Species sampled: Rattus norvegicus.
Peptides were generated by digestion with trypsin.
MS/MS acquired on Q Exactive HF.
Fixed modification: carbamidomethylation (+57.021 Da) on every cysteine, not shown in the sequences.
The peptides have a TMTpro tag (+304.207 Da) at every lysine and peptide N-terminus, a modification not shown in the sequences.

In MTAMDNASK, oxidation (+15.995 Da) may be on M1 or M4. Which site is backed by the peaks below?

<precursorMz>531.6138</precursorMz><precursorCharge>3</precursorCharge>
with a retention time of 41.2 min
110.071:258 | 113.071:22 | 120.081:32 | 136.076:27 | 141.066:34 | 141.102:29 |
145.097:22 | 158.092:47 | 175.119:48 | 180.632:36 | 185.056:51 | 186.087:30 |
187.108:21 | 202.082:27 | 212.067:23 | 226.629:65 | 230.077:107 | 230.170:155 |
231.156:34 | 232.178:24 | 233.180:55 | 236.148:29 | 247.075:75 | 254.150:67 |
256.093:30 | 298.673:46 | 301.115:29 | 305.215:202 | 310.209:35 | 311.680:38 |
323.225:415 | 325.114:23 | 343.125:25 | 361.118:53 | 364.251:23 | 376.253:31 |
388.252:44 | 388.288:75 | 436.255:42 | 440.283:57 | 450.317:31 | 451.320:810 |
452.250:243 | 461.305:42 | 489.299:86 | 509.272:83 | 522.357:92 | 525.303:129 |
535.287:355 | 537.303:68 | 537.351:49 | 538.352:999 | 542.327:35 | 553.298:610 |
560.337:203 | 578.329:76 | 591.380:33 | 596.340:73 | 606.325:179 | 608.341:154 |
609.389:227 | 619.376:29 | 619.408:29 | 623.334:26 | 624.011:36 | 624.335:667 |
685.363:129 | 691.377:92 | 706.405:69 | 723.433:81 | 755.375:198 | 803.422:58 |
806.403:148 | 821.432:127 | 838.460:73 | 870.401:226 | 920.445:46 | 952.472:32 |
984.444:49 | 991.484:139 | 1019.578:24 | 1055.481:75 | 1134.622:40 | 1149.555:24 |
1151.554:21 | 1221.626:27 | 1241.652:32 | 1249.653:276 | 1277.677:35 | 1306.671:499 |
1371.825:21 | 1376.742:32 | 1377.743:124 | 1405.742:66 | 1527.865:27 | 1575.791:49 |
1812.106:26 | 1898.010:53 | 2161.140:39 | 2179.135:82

What is seen for b1+ at 452.250, b2+ at 553.298 and b3+ at 624.335 fits M1 and does not fit M4. The peptide is M[Oxidation]TAMDNASK; the site is M1.

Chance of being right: 99%
Peak labels:
mz,ion
451.320,y1+ +K
538.352,y2+ +S
609.389,y3+ +A
723.433,y4+ +N
838.460,y5+ +D
452.250,b1+ +M[Oxidation]
553.298,b2+ +T
624.335,b3+ +A
755.375,b4+ +M
870.401,b5+ +D
984.444,b6+ +N
1055.481,b7+ +A
591.380,y3-H2O+
706.405,y4-NH3+
821.432,y5-NH3+
952.472,y6-NH3+
489.299,b2-CH4SO+
535.287,b2-H2O+
560.337,b3-CH4SO+
606.325,b3-H2O+
691.377,b4-CH4SO+
806.403,b5-CH4SO+
920.445,b6-CH4SO+
991.484,b7-CH4SO+
525.303,a2+
596.340,a3+
158.092,int. NA-CO
186.087,int. NA
202.082,int. DN-CO
230.077,int. DN
247.075,int. MD
301.115,int. DNA
361.118,int. MDN
305.215,tag ion